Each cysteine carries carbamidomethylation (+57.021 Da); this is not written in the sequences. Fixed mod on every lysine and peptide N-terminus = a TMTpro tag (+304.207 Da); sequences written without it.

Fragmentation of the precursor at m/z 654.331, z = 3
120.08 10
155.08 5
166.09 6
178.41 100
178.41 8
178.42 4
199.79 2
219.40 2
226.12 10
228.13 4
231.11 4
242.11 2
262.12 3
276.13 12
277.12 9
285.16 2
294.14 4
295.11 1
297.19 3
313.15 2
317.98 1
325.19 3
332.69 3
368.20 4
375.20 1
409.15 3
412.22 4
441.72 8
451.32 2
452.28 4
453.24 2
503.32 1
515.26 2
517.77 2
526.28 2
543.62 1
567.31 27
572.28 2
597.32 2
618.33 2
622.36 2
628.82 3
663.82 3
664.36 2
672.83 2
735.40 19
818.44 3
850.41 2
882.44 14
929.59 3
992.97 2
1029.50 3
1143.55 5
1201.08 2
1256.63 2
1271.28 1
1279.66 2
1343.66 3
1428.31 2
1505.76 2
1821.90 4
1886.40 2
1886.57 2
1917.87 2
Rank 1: FDPAM(ox)FNISPGAVQF (99%)
Modifications: oxidation on M5; Formula: C85[13C]7H134N18[15N]2O25S; Matched intensity: 45%; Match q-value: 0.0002; Precursor neutral mass: 1959.971 Da
Identified fragments: 166.09 y1, 294.14 y2, 618.33 y6, 818.44 y8, 452.28 b1, 567.31 b2, 664.36 b3, 735.40 b4, 882.44 b5, 1029.50 b6, 1143.55 b7, 1256.63 b8, 1343.66 b9, 276.13 y2-H2O, 277.12 y2-NH3, 375.20 y3-H2O, 1279.66 b9-CH4SO, 226.12 internal PGA, 228.13 internal GAV, 242.11 internal SPG, 313.15 internal SPGA, 325.19 internal PGAV, 409.15 internal M(ox)FN, 412.22 internal NISP, 453.24 internal PGAVQ, 120.08 immonium F

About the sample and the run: Taxon: Homo sapiens. Sample conditions: strain: HCT116; material: cell lysate; extract: soluble fraction after 48-58 °C heat gradient; multiplexed treatments: water control, O-acetyl-ADP-ribose, ADP-ribose, nicotinamide, NAD, AMP (1 mM each). Digestion of the proteins employed trypsin. MS2 spectra: HCD, acquired on Orbitrap Fusion Lumos.